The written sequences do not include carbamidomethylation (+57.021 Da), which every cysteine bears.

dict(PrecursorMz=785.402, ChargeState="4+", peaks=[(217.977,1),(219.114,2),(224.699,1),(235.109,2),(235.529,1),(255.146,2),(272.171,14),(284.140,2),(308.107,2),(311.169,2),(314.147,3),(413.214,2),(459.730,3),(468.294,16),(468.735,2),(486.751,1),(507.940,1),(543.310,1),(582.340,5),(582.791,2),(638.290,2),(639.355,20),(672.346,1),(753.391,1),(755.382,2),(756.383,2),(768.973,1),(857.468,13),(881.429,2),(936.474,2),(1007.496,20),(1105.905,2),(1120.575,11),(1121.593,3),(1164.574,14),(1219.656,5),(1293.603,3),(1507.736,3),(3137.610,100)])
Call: ARFPAETYALVGQQVTLECFAFGNPVPR
Match probability: 0.99
PTMs: only the fixed ones; Chemical formula: C143H216N38O40S; Monoisotopic mass: 3137.5757 Da; Share of listed intensity explained: 56%; Backbone bonds with an ion: 14 of 27; From protein: Contactin-2 (CNTN2, Q02246); Location: 243-270; Precursor neutral mass: 3137.579 Da; Order not fixed by the main ion series: A1-A5, T7-Y8, G12-V15, T16-L17, C19-F20, A21-F22, P25-V26, P27-R28
Fragment ions: 639.355 is y6; 1007.496 is b9; 468.294 is y4; 272.171 is y2; 1164.574 is y10; 857.468 is y8; 1120.575 is b10; 1219.656 is b11; 582.340 is y5; 314.147 is internal GQQ; 1293.603 is y11; 459.730 is b8-H2O++; 1507.736 is y13; 255.146 is y2-NH3; 413.214 is internal VGQQ; 468.735 is b8++; 219.114 is internal FA; 582.791 is y10++; 936.474 is b8; 638.290 is y11-H2O++; 235.109 is internal YA; 755.382 is b7-H2O; 308.107 is internal CF; 543.310 is b5; 672.346 is b6

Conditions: The biological source of the sample is Homo sapiens. The sample: material: cerebrospinal fluid. Peptides were produced with trypsin as the protease. MS used: Q Exactive. The peak lists were processed by MaxQuant, which moves fragments of known charge to their 1+ m/z.